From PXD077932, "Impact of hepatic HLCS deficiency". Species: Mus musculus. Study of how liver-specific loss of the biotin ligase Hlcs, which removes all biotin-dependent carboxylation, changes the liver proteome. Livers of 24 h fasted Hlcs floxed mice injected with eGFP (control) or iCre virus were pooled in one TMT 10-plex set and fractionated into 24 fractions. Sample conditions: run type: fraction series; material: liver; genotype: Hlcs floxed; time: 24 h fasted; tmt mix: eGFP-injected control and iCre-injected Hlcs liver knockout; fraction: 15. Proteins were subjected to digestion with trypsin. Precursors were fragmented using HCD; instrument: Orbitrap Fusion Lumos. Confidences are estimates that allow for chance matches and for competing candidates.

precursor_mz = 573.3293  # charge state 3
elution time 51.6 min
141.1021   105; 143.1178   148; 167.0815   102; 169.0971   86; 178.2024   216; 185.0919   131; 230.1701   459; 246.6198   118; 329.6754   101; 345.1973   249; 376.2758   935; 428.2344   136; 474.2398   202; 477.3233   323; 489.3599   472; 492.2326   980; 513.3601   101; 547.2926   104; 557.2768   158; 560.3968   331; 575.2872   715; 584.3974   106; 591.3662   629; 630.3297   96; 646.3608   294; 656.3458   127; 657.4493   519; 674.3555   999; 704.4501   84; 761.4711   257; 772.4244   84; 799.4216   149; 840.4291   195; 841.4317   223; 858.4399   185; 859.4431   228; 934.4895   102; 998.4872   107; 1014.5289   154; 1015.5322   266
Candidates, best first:
1) [TMT6plex]-DETVPSVGINTK[TMT6plex] - 0.99
Mods: a TMT 6/10/11-plex tag on the N-terminus and a TMT 6/10/11-plex tag on K12
Formula: C69[13C]8H130N16[15N]2O25
Error: -0.2 ppm
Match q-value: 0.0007
Measured neutral mass: 1716.966 Da
Order not fixed by the main ion series: P5-S6
Fragment annotation:
* 167.0815 = internal PS-H2O
* 185.0919 = internal PS
* 230.1701 = whole tag
* 345.1973 = b1
* 376.2758 = y1
* 474.2398 = b2
* 477.3233 = y2
* 547.2926 = a3
* 557.2768 = b3-H2O
* 575.2872 = b3
* 591.3662 = y3
* 646.3608 = a4
* 656.3458 = b4-H2O
* 674.3555 = b4
* 704.4501 = y4
* 761.4711 = y5
* 840.4291 = b6-H2O
* 858.4399 = b6
* 1014.5289 = b8